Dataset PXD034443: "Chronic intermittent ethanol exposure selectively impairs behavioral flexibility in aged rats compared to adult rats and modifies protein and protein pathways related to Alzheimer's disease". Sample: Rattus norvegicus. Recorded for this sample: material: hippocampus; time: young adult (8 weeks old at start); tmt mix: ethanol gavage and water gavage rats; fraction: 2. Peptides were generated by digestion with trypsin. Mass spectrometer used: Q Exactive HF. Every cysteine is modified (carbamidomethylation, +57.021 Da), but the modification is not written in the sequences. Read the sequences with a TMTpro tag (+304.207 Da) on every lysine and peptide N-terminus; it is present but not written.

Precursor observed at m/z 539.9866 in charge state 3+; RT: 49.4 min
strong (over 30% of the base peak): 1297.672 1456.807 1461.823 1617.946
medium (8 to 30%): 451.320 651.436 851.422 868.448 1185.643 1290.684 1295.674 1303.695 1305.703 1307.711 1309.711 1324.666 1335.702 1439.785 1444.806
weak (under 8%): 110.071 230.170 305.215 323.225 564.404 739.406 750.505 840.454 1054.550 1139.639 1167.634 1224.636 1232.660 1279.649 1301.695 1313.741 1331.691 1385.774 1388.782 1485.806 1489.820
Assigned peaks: {"whole tag": 305.215, "y1": 451.320, "y2": 564.404, "y3": 651.436, "b3": 739.406, "y4": 750.505, "a4": 840.454, "b4-NH3": 851.422, "b4": 868.448, "b6": 1054.550, "a7": 1139.639, "b7": 1167.634, "precursor": 1617.946}
Hits: {"YRDEVSLK": 0.90}
Modifications: only the fixed ones; Share of listed intensity explained: 28%; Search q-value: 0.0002; Order not fixed by the main ion series: Y1-D3